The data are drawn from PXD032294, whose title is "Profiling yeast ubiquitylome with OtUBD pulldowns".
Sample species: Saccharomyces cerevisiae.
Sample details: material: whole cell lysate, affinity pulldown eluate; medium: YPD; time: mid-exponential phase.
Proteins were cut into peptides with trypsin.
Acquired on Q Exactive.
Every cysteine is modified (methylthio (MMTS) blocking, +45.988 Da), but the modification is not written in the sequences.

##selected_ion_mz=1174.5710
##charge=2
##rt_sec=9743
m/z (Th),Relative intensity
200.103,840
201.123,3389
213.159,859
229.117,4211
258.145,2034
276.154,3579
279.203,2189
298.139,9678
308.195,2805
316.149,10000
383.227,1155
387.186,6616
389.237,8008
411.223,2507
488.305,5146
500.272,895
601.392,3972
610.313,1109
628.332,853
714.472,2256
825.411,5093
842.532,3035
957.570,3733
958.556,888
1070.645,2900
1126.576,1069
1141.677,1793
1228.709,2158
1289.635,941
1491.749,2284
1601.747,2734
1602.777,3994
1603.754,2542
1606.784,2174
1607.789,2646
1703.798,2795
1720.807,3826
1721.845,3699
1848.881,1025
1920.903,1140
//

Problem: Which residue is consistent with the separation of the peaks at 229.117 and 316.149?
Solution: The interval measures 87.032 and matches serine (S), residue mass 87.032.

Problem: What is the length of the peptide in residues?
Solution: The peptide is 21 residues long.

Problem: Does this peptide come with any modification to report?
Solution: No modification to report.

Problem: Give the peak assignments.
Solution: 200.103: int. AQ, 201.123: a2, 213.159: int. LV, 229.117: b2, 258.145: y2-H2O, 276.154: y2, 298.139: b3-H2O, 316.149: b3, 387.186: int. DSLA, 389.237: y3, 411.223: b4-H2O, 488.305: y4, 500.272: b5, 601.392: y5, 610.313: b6-H2O, 628.332: b6, 714.472: y6, 842.532: y7, 1070.645: y9, 1141.677: y10, 1228.709: y11, 1491.749: y13, 1606.784: y14, 1607.789: y14 iso1, 1703.798: y15-NH3, 1720.807: y15, 1848.881: y16

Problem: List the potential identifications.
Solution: IDSLAQNDCNSALDQLLVLEK 90%

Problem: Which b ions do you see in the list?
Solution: b2, b3, b5 and b6.

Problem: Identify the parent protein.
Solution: 26S proteasome regulatory subunit RPN5 (RPN5, Q12250), residues 24 to 44.

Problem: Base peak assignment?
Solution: That's b3 at m/z 316.149, in other words the first 3 residues (IDS), charge 1+.

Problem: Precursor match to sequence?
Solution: The calculated m/z is 1174.5773, so the error is -5.3 ppm.